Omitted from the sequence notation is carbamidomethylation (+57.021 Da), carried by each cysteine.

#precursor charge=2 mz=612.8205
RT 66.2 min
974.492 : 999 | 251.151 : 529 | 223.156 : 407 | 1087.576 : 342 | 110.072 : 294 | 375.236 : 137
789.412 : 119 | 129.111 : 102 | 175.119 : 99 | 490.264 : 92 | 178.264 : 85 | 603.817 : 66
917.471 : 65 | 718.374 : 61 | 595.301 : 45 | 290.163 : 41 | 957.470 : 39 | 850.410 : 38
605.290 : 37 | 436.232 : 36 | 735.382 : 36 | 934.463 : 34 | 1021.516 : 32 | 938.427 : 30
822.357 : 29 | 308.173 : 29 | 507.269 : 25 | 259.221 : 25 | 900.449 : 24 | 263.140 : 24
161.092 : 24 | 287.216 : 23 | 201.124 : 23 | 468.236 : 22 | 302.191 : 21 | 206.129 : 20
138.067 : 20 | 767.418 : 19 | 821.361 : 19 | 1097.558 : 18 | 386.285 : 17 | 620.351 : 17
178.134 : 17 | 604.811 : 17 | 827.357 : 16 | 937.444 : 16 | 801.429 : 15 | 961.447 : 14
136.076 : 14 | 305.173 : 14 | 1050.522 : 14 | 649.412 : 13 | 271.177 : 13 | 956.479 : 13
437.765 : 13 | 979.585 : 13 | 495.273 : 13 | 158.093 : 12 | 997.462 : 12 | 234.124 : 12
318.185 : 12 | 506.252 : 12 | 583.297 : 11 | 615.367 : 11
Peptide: HLGQALDDSLR (near certain, 99%)
Molecular formula: C51H85N17O18; Theoretical neutral mass: 1223.6258 Da; Intensity explained: 81%; Backbone bonds with an ion: 10 of 10; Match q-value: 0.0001; Organism: Rhizobium etli
Identified fragments: {"974.492": "y(9)", "251.151": "b(2)", "223.156": "a(2)", "1087.576": "y(10)", "110.072": "imm H", "375.236": "y(3)", "789.412": "y(7)", "175.119": "y(1)", "490.264": "y(4)", "603.817": "prec-H2O²⁺", "917.471": "y(8)", "718.374": "y(6)", "290.163": "b(3)-H2O", "957.470": "y(9)-NH3", "850.410": "b(8)", "605.290": "y(5)", "436.232": "b(4)", "735.382": "b(7)", "308.173": "b(3)", "507.269": "b(5)", "900.449": "y(8)-NH3", "201.124": "internal-SL", "620.351": "b(6)", "937.444": "b(9)", "1050.522": "b(10)", "271.177": "y(2)-NH3", "956.479": "y(9)-H2O", "158.093": "y(1)-NH3"}

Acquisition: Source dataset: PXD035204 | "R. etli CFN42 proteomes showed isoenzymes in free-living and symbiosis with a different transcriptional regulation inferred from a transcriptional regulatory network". Sample source (organism): Rhizobium etli CFN 42. The enzyme used for digestion was trypsin. The measurements used LTQ as the mass spectrometer and HCD for fragmentation.